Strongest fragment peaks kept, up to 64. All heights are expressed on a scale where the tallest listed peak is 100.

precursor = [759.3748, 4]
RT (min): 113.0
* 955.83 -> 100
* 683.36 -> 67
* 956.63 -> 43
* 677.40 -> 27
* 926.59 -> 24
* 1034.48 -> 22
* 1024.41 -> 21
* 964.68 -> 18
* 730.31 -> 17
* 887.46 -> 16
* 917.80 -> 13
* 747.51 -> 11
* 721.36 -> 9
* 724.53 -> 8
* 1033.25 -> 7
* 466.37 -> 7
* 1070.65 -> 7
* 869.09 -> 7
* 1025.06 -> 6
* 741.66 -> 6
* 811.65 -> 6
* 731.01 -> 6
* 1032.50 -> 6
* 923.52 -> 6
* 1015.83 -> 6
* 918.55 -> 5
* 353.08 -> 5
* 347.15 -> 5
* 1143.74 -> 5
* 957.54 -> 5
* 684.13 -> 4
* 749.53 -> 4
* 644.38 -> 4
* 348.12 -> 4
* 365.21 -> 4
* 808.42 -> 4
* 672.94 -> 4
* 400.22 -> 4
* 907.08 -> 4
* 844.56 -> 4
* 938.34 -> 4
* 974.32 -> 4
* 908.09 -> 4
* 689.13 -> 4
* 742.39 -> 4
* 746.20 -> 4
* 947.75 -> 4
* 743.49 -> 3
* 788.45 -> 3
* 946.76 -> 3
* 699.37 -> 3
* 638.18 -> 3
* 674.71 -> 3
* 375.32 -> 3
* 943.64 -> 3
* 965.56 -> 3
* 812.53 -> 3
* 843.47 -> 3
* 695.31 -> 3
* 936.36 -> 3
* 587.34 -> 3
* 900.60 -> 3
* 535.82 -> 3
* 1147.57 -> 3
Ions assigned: 677.40: b6-H2O, 926.59: y16++, 730.31: y13++, 917.80: y16-H2O++ or y16-NH3++, 721.36: y13-H2O++, 466.37: y4, 1070.65: b9, 869.09: y15++, 923.52: b8, 1143.74: b19++, 749.53: y7, 808.42: b7, 788.45: b13++, 695.31: b6
Best hit: DINK(+8.01)DTIDFIDNYDGNER(+10.01)EPSVLPAR(+10.01)
Estimated probability: 99%
PTMs: a heavy SILAC label on K4, a heavy SILAC label on R18 and a heavy SILAC label on R26
Molecular formula: C111[13C]18H200N26[15N]10O47
Precursor mass error: +0.9 ppm
Explained intensity: 22%
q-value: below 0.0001
Observed mass: 3033.470 Da

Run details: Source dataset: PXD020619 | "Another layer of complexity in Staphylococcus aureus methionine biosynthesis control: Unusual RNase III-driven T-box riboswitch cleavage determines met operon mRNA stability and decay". organism=Staphylococcus aureus subsp. aureus str. Newman. The proteins were cleaved with trypsin. Ion dissociation was performed by CID. Fragment m/z values are accurate only to about 0.5.